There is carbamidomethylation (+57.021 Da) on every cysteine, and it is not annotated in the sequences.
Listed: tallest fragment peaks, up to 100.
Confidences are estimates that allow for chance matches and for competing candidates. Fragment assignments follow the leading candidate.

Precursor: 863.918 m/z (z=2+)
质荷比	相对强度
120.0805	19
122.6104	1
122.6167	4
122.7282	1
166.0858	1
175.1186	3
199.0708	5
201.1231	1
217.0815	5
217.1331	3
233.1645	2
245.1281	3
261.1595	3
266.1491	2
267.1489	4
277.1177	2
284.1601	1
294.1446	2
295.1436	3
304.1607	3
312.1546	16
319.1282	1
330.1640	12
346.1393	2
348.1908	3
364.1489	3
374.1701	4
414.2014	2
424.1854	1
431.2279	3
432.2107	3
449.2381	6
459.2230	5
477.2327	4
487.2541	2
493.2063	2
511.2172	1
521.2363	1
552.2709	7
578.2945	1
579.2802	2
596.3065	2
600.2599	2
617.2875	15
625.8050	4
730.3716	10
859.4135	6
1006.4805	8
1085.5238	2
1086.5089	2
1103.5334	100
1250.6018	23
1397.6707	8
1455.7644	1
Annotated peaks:
120.0805  F immonium
175.1186  y1+
199.0708  b2-H2O+
201.1231  internal SL
217.0815  b2+
217.1331  internal FP-CO
233.1645  internal LF-CO
245.1281  internal FP
261.1595  internal LF
267.1489  internal FF-CO
277.1177  internal FE
295.1436  internal FF
304.1607  y2+
312.1546  b3-H2O+
330.1640  b3+
348.1908  internal SLF
374.1701  internal PFE
449.2381  a4+
459.2230  b4-H2O+
477.2327  b4+
487.2541  internal PFEL
521.2363  internal FPFE
552.2709  y9++
600.2599  y5-NH3+
617.2875  y5+
625.8050  y10++
730.3716  y6+
859.4135  y7+
1006.4805  y8+
1085.5238  y9-H2O+
1086.5089  y9-NH3+
1103.5334  y9+
1250.6018  y10+
1397.6707  y11+
Suggested sequence: ESLFFPFELPSEER
Estimated confidence: almost certain
PTMs: none; Elemental formula: C81H115N17O25; Monoisotopic mass: 1725.8250 Da; Share of listed intensity explained: 89%; Cleavages seen: 10 of 13; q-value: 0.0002; Measured neutral mass: 1725.821 Da; Residues whose order the peaks leave open: E1-S2, P10-E12

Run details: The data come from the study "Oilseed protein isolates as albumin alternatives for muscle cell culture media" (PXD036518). Protease: trypsin. The instrument in this experiment was Orbitrap Exploris 480; ions were fragmented by HCD.